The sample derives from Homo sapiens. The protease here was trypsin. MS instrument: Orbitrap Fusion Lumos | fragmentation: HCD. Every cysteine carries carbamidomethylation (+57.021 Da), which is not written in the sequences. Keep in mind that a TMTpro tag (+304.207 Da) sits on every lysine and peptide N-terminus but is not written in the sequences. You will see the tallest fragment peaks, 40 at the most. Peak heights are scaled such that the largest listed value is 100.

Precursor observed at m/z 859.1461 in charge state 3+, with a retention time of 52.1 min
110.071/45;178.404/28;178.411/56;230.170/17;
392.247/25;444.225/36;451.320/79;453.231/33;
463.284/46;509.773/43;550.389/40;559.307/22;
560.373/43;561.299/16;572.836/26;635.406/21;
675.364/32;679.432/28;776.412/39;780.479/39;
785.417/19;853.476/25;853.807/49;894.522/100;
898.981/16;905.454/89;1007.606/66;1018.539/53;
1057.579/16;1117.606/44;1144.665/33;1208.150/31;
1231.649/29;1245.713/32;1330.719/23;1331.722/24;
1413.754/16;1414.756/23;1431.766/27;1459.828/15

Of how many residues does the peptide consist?
Residues: 18.

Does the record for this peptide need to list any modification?
None.

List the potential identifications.
SAPDTELVNVTHLNTEVK
Probability: 99%

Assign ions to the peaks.
110.071 Imm-H, 392.247 b1, 451.320 y1, 463.284 b2, 550.389 y2, 572.836 y7²⁺, 675.364 b4, 679.432 y3, 776.412 b5, 780.479 y4, 853.476 parent-NH3³⁺, 853.807 parent-NH3³⁺ iso1, 894.522 y5, 905.454 b6, 1007.606 y6, 1018.539 b7, 1117.606 b8, 1144.665 y7, 1231.649 b9, 1245.713 y8, 1330.719 b10, 1331.722 b10 iso1, 1413.754 b11-H2O, 1414.756 b11-H2O iso1, 1431.766 b11

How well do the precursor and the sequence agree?
Computed m/z 859.1456, giving +0.6 ppm error.

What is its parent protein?
Cyclin-dependent kinase 12 (CDK12, Q9NYV4), residues 456 to 473.

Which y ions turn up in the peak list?
y1, y2, y3, y4, y5, y6, y7 and y8.

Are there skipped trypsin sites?
No missed cleavages.